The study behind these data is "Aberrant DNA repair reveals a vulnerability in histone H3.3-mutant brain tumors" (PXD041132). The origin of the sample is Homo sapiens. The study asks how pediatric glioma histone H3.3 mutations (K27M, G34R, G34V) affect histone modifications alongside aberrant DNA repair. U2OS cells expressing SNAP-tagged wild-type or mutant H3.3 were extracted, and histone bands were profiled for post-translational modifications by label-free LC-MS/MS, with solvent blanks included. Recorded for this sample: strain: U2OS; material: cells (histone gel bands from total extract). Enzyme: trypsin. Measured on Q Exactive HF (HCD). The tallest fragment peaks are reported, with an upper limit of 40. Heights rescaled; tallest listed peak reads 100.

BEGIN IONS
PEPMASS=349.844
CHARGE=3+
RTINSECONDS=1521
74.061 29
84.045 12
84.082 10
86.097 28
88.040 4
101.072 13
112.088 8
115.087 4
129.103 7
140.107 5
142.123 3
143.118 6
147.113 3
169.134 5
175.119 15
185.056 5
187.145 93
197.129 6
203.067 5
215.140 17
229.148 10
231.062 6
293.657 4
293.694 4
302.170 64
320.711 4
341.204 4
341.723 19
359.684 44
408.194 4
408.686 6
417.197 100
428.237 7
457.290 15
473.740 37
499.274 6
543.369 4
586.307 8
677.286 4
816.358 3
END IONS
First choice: TLDDSANRR (99%)
Modifications: none | Calculated monoisotopic mass: 1046.5105 Da | Explained intensity: 79% | Backbone bonds with an ion: 5 of 8 | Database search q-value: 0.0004 | Source protein: Adenylosuccinate lyase (ADSL, P30566) | Protein's organism: Homo sapiens | Neutral mass: 1046.510 Da | Residues whose order the peaks leave open: S5-R8
Ions assigned: {"74.061": "a1+", "86.097": "Imm-L/I", "88.040": "Imm-D", "112.088": "Imm-R-NH3", "175.119": "y1+", "185.056": "DS-H2O internal", "187.145": "a2+", "197.129": "b2-H2O+", "203.067": "DS internal", "215.140": "b2+", "231.062": "DD internal", "293.657": "y5-NH3++", "302.170": "y5++", "359.684": "y6++", "408.194": "y7-H2O++", "408.686": "y7-NH3++", "417.197": "y7++", "428.237": "y3-NH3+", "473.740": "y8++", "499.274": "y4-NH3+", "586.307": "y5-NH3+", "816.358": "y7-NH3+"}